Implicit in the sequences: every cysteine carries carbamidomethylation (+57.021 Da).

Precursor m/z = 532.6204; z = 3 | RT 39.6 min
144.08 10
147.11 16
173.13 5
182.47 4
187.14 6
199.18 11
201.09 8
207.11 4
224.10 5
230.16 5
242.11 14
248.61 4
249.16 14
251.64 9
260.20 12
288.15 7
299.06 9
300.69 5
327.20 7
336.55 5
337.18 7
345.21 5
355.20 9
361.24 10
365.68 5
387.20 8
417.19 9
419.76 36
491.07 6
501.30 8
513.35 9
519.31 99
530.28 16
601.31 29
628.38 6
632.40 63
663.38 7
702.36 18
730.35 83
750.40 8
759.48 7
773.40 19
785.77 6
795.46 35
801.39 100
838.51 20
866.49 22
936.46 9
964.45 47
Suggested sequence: MREIAEAYLGTTIK
Match probability: 99%
Matched intensity: 72% | Cleavages seen: 11 of 13 | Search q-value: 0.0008 | Taxon: Arabidopsis thaliana | Stretches of unproven order: M1-R2, G10-T11
Peak identities:
* 147.11 = y1
* 201.09 = internal AE
* 251.64 = y5-NH3²⁺
* 260.20 = y2
* 288.15 = b2
* 361.24 = y3
* 365.68 = b6²⁺
* 417.19 = b3
* 501.30 = y5-H2O
* 519.31 = y5
* 530.28 = b4
* 601.31 = b5
* 632.40 = y6
* 702.36 = a6
* 730.35 = b6
* 773.40 = a7
* 795.46 = y7
* 801.39 = b7
* 866.49 = y8
* 936.46 = a8
* 964.45 = b8

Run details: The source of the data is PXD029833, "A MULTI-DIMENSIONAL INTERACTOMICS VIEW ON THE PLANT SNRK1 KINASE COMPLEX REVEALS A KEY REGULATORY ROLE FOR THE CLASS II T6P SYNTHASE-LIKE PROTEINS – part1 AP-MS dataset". Organism: Arabidopsis thaliana. Cleaved with trypsin.